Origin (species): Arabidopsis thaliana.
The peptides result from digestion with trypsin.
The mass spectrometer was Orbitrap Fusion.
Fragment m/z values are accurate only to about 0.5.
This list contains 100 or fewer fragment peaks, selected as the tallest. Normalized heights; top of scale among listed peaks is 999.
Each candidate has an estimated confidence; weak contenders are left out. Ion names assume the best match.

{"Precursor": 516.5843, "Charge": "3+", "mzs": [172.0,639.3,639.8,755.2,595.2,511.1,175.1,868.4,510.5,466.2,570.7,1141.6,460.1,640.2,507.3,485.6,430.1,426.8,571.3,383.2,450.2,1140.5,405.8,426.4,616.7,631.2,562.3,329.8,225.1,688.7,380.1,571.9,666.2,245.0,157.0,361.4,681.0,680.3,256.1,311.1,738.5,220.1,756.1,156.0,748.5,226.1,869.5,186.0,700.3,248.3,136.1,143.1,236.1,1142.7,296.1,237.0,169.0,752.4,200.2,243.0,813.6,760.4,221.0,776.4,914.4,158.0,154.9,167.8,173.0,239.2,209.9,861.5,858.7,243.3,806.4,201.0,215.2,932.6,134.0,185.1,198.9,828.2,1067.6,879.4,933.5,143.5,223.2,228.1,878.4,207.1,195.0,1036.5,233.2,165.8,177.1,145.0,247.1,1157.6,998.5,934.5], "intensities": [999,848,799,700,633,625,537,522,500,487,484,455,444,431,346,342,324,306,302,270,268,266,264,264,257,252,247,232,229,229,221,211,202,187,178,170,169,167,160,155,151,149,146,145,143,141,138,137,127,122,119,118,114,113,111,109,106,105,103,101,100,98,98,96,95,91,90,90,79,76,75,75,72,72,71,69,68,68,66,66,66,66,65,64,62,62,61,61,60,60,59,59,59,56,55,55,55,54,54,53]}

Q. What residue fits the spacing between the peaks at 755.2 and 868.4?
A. A gap of 113.2 fits leucine or isoleucine (L/I), residue mass 113.1.

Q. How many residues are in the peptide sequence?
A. The peptide is 12 residues long.

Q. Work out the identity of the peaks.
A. [(175.1, "y1"), (466.2, "y3"), (595.2, "y4"), (755.2, "y5"), (868.4, "y6"), (1140.5, "y8"), (570.7, "y8²⁺"), (639.3, "y9²⁺"), (426.8, "y9³⁺"), (688.7, "y10²⁺"), (172.0, "b2"), (248.3, "b5²⁺"), (680.3, "b6"), (157.0, "y1-H2O"), (243.0, "a3"), (380.1, "a4"), (510.5, "parent-H2O³⁺"), (136.1, "immonium Y"), (756.1, "y5 isotope"), (869.5, "y6 isotope")]

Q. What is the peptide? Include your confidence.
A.
  GNVHSK(cam)LC(cam)EYQR - 85%

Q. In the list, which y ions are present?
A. y1, y3, y4, y5, y6, y8, y9 and y10.

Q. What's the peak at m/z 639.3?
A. The ion at m/z 639.3 is y9²⁺, corresponding to the last 9 residues (HSKLCEYQR), charge 2+.